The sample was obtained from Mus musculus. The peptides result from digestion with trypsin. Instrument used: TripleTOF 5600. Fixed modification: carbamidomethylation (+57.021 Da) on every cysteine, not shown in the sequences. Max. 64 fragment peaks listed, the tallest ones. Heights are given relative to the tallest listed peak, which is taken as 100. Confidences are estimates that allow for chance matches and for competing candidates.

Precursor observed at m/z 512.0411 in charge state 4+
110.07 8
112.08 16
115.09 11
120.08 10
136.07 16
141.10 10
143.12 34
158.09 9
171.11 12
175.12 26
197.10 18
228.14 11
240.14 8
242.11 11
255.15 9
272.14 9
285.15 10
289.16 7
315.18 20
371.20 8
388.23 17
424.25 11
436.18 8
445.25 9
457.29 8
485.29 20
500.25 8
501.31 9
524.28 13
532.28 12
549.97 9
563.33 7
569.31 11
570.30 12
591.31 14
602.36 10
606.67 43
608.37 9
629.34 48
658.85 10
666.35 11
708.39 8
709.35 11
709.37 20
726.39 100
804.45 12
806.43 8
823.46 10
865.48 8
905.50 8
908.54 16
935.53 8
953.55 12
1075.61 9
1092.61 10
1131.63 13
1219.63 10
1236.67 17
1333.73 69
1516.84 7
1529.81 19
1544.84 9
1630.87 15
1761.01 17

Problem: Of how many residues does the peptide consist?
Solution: 21 residues.

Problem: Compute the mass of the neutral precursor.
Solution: Mass (neutral) 2044.135 Da, computed as (m/z − 1.00728) × 4.

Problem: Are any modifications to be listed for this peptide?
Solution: None to report.

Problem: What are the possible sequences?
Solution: {"GGIGLTGRPPSGIRPPSGNVR": 0.99}

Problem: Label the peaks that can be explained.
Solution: 143.12 is int GI-CO | 158.09 is y1-NH3 | 171.11 is int GI | 175.12 is y1 | 228.14 is b3 | 242.11 is int PSG | 285.15 is b4 | 315.18 is y6²⁺ | 371.20 is y3-NH3 | 388.23 is y3 | 445.25 is y4 | 532.28 is y5 | 549.97 is y16³⁺ | 591.31 is b19³⁺ | 606.67 is y18³⁺ | 629.34 is y6 | 658.85 is y13-NH3²⁺ | 708.39 is y7-H2O | 709.35 is y7-NH3 | 726.39 is y7 | 865.48 is y8-NH3 | 1236.67 is y12 | 1333.73 is y13 | 1529.81 is y15-NH3 | 1630.87 is y16-NH3 | 1761.01 is y17

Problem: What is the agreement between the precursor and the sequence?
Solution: The expected m/z is 512.0395, making the error +3.1 ppm.